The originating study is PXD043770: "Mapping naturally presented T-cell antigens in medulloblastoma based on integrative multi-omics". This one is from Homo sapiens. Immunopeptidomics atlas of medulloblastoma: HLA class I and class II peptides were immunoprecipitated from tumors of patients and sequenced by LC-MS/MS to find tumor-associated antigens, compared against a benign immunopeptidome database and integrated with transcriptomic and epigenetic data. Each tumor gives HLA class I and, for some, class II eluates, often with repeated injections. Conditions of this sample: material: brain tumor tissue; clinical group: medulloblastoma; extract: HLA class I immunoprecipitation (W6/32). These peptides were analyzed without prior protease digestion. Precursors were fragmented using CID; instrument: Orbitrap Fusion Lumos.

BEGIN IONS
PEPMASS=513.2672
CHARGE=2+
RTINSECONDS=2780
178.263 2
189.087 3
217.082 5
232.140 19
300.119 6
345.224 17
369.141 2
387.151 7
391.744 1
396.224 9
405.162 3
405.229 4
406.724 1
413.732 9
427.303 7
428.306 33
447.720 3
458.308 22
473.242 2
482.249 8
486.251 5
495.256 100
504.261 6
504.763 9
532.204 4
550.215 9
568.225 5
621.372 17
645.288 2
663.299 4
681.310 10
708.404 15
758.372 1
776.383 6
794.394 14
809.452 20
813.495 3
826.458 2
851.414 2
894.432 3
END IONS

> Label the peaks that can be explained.
m/z 232.140: y2
m/z 345.224: y3
m/z 458.308: y4
m/z 621.372: y5
m/z 708.404: y6
m/z 809.452: y7
m/z 405.229: y7^2
m/z 217.082: b2
m/z 405.162: b4
m/z 568.225: b5
m/z 681.310: b6
m/z 794.394: b7
m/z 851.414: b8
m/z 396.224: y7-H2O^2
m/z 300.119: b3-H2O
m/z 387.151: b4-H2O
m/z 550.215: b5-H2O
m/z 663.299: b6-H2O
m/z 776.383: b7-H2O
m/z 189.087: a2
m/z 504.261: prec-H2O^2

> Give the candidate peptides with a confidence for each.
DTTSYLIGR
Match confidence: 99%

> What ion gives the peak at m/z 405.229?
The peak at m/z 405.229 comes from y7^2, that is, the last 7 residues (TSYLIGR), charge 2+.